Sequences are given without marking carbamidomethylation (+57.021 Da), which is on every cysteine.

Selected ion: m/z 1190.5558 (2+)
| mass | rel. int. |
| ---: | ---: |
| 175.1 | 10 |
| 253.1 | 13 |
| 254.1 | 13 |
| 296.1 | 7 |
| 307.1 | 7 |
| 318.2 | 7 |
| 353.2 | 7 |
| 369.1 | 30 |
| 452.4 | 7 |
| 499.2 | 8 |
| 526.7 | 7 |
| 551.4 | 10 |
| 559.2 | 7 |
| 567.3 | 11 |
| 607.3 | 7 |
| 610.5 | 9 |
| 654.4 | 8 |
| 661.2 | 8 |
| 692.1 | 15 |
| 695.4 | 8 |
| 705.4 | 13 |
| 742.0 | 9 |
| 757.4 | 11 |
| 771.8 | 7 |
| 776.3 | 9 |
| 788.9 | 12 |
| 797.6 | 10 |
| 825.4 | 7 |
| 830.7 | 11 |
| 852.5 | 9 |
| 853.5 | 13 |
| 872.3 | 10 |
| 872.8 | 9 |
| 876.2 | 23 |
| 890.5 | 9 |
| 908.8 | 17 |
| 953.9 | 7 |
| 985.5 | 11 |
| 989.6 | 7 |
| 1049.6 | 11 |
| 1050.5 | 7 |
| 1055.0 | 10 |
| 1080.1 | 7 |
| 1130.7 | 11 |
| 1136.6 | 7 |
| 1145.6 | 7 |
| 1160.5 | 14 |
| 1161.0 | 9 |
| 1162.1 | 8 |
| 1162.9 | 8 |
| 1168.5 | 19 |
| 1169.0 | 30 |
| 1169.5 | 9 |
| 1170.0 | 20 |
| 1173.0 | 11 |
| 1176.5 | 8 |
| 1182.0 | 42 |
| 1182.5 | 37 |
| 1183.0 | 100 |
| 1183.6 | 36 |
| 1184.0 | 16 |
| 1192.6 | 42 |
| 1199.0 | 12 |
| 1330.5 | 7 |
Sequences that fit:
1. RPDVVSPGGNAYGEEMTATCLR (probable, 90%)
Modifications: only the fixed ones | Molecular formula: C98H158N30O35S2 | Monoisotopic mass: 2379.0947 Da | Intensity explained: 20% | Bonds covered: 8 of 21 | Organism: Trichodesmium erythraeum | Observed mass: 2379.097 Da
Annotation: prec-H2O++ at 1182.0; prec-NH3++ at 1182.5; b3 at 369.1; b2 at 254.1; b5 at 567.3; y1 at 175.1; y7 at 852.5; b6 at 654.4; y11 at 1330.5; b12++ at 607.3

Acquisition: The sample originates from Trichodesmium erythraeum IMS101. Sample conditions: strain: IMS101. Proteins were digested with trypsin. The mass spectrometer was Orbitrap Fusion. Fragment tolerance: 0.5 m/z.